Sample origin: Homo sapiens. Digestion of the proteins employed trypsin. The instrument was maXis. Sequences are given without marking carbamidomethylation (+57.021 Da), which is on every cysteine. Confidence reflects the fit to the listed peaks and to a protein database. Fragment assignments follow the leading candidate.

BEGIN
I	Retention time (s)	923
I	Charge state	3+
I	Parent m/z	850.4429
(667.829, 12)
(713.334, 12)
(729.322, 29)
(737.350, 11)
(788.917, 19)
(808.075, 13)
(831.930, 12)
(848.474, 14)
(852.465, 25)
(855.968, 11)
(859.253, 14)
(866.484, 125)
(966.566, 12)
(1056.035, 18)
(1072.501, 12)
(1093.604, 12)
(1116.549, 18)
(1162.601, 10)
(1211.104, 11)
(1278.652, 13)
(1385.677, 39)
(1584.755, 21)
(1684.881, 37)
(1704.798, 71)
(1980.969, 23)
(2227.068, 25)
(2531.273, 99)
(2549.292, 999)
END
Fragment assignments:
ion	m/z
prec	2549.29
y8	866.48
b11	1385.68
y17	1980.97
b13	1584.76
y8-18	848.47
y10	1093.60
y21^2	1211.10
Likeliest peptide: KPVDEYKDCHLAQVPSHTVVAR, probable
Formula: C111H177N33O34S | Error: +8.3 ppm | Intensity explained: 72% | Bond coverage: 6 of 21 | Protein: Serotransferrin (TF, P02787) | Protein's organism: Homo sapiens | Observed mass: 2548.307 Da | Order taken from the database: P2-E5, Y6-L11, P15-R22